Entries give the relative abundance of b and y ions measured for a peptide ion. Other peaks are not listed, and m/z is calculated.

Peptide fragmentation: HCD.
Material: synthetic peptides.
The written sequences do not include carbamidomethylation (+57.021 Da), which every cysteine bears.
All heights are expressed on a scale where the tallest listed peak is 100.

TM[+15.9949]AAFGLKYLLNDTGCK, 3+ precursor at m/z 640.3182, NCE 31
147.1128 19 y1
249.0903 28 b2
307.1435 5 y2
320.1275 18 b3
391.1646 7 b4
465.2126 13 y4
500.2520 6 b9(2+)
580.2396 10 y5
606.3081 10 y10(2+)
691.3608 23 y12(2+)
694.2825 20 y6
708.3385 6 b7
764.8951 44 y13(2+)
800.4136 36 y14(2+)
807.3665 24 y7
835.9322 100 y15(2+)
836.4335 58 b8
909.4499 14 y16(2+)
920.4506 14 y8
999.4968 7 b9
1083.5139 18 y9

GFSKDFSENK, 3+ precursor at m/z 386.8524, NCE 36
147.1128 47 y1
205.0972 14 b2
261.1557 100 y2
390.1983 17 y3
434.2140 8 y7(2+)
477.2303 54 y4
477.7300 7 y8(2+)
535.2511 4 b5
624.2988 30 y5
739.3257 69 y6

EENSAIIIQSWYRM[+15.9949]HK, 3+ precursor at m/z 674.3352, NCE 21
147.1128 2 y1
259.0925 11 b2
373.1354 2 b3
512.2451 2 y7(2+)
531.2045 3 b5
576.2744 11 y8(2+)
632.8164 35 y9(2+)
689.3585 96 y10(2+)
745.9005 100 y11(2+)
781.4190 55 y12(2+)
824.9351 30 y13(2+)
881.9565 51 y14(2+)

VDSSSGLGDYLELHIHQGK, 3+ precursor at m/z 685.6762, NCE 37
147.1128 69 y1
204.1343 23 y2
215.1026 100 b2
302.1347 17 b3
332.1928 39 y3
416.7430 10 y7(2+)
469.2518 100 y4
481.2643 11 y8(2+)
582.3358 43 y5
705.3622 28 y12(2+)
719.3947 60 y6
832.4788 45 y7
833.9310 15 y15(2+)
961.5214 46 y8
1074.6055 34 y9
1237.6688 17 y10
1409.7172 32 y12

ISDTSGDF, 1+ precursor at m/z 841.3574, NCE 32
166.0863 64 y1
201.1234 88 b2
281.1132 81 y2
316.1503 100 b3
338.1347 26 y3
417.1980 89 b4
425.1667 50 y4
504.2300 17 b5
526.2144 37 y5
561.2515 10 b6
641.2413 9 y6
676.2784 37 b7
728.2733 8 y7

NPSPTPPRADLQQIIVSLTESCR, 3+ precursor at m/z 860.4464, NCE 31
175.1190 11 y1
212.1030 86 b2
299.1350 25 b3
335.1496 2 y2
422.1816 13 y3
497.2354 6 b5
532.7739 2 y9(2+)
551.2242 11 y4
637.8280 10 b12(2+)
652.2719 32 y5
701.8573 50 b13(2+)
717.3745 5 y12(2+)
758.3994 30 b14(2+)
765.3560 19 y6
814.9414 11 b15(2+)
852.3880 73 y7
864.4756 5 b16(2+)
951.4564 73 y8
993.5255 6 y17(2+)
1042.0519 23 y18(2+)
1064.5405 56 y9
1092.5757 8 y19(2+)
1141.1021 100 y20(2+)
1146.5902 4 b11
1177.6245 15 y10
1184.6180 20 y21(2+)
1274.6488 7 b12
1305.6831 9 y11
1402.7074 4 b13

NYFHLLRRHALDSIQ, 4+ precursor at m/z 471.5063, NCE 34
147.0764 76 y1
260.1605 2 y2
278.1135 7 b2
425.1819 3 b3
512.9443 6 b12(3+)
541.9550 3 b13(3+)
550.8093 2 b8(2+)
646.3406 4 y6
654.8572 3 b10(2+)
711.3993 7 b11(2+)
768.9128 100 b12(2+)
812.4288 24 b13(2+)

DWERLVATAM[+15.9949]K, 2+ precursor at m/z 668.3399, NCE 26
147.1128 3 y1
294.1482 5 y2
302.1135 1 b2
365.1853 3 y3
431.1561 1 b3
453.2655 1 y8(2+)
466.2330 2 y4
486.2509 1 b8(2+)
517.7868 1 y9(2+)
521.7695 1 b9(2+)
537.2701 3 y5
587.2573 1 b4
595.2872 1 b10(2+)
610.8264 16 y10(2+)
636.3385 100 y6
700.3413 1 b5
749.4226 1 y7
799.4097 5 b6
870.4468 3 b7
971.4945 4 b8
1034.5663 1 y9
1042.5316 7 b9
1189.5670 5 b10

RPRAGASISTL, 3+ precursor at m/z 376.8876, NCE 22
132.1019 33 y1
233.1496 11 y2
348.6986 7 b7(2+)
405.2407 20 b8(2+)
448.7567 46 b9(2+)
499.2805 100 b10(2+)
520.2977 2 y5

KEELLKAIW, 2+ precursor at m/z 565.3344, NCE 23
205.0972 73 y1
258.1448 7 b2
318.1812 21 y2
371.2289 1 b6(2+)
387.1874 6 b3
389.2183 5 y3
406.7475 6 b7(2+)
463.2895 100 b8(2+)
500.2715 7 b4
501.2870 2 y8(2+)
517.3133 11 y4
613.3555 20 b5
630.3973 8 y5
741.4505 11 b6
743.4814 5 y6
812.4876 12 b7
872.5240 14 y7
925.5717 35 b8
1001.5666 26 y8

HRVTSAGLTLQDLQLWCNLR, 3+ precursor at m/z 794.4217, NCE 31
175.1190 31 y1
288.2030 16 y2
355.1906 16 b7(2+)
402.2459 13 y3
411.7327 25 b8(2+)
462.2565 32 b9(2+)
518.7985 14 b10(2+)
562.2766 58 y4
582.8278 20 b11(2+)
640.3413 82 b12(2+)
696.8834 25 b13(2+)
709.3740 27 b7
748.3559 100 y5
760.9126 46 b14(2+)
817.4547 26 b15(2+)
822.4581 37 b8
861.4399 83 y6
923.5057 33 b9
989.4985 76 y7
990.5096 33 b17(2+)
1102.5826 36 y8
1217.6095 34 y9
1279.6753 17 b12

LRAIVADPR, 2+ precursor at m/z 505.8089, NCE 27
175.1190 2 y1
270.1924 1 b2
272.1717 100 y2
341.2296 1 b3
454.3136 1 b4
553.3820 1 b5
557.3042 1 y5
739.4461 96 b7
741.4254 1 y7